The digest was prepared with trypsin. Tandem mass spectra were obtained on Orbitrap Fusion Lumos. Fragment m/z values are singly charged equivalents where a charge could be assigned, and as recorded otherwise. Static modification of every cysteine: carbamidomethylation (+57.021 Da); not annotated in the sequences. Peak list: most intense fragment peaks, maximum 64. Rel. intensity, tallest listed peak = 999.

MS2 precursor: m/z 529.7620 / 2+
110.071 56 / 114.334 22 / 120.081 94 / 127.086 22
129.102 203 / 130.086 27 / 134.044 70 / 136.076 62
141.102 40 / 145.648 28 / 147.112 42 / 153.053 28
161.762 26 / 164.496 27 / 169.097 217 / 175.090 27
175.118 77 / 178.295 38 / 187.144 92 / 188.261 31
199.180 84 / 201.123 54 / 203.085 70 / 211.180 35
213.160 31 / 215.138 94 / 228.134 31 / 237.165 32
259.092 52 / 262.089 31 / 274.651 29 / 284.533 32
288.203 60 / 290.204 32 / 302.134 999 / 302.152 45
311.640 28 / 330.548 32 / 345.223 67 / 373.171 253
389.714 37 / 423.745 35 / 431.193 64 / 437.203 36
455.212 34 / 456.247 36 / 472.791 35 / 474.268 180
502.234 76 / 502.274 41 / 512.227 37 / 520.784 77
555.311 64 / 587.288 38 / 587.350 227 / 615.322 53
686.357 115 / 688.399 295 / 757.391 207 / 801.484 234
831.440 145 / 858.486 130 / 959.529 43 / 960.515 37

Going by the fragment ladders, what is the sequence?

The precursor at m/z 529.7620, charge 2+, has a neutral mass of 1057.509 Da.

Stepping through the y ions from the C-terminus, beginning from water plus a proton (19.018):
y1 134.044: +115.026 = D
y3 302.134: +168.090 = tentatively A + P, order unknown
y4 373.171: +71.037 = A
Last y ion to MH+: 685.35 = unidentified residues

Start at 1.007 (a proton) and follow the b series from the N-terminus:
b2 203.085: +202.078 = tentatively A + M, or D + S, or T + T, order unknown
b3 302.152: +99.067 = V
b4 431.193: +129.041 = E
b5 502.234: +71.041 = A
b6 615.322: +113.088 = L/I
b7 686.357: +71.035 = A
b8 757.391: +71.034 = A
MH+ minus water minus the last b ion: 283.12 = tentatively P + W, order unknown

That gives {202.078}VEALAA{168.090}D; these steps do not settle the rest. Read L as L or I.

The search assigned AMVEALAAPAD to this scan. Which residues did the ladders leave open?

202.078 Da is AM, whose residues add up to 202.078.
168.090 Da is PA, whose residues add up to 168.090.
Peptide mass: 1057.511 Da (calculated).

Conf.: near certain
Peak assignments: 134.044 y1+, 175.090 a2+, 203.085 b2+, 302.134 y3+, 302.152 b3+, 373.171 y4+, 431.193 b4+, 502.234 b5+, 615.322 b6+, 686.357 b7+, 757.391 b8+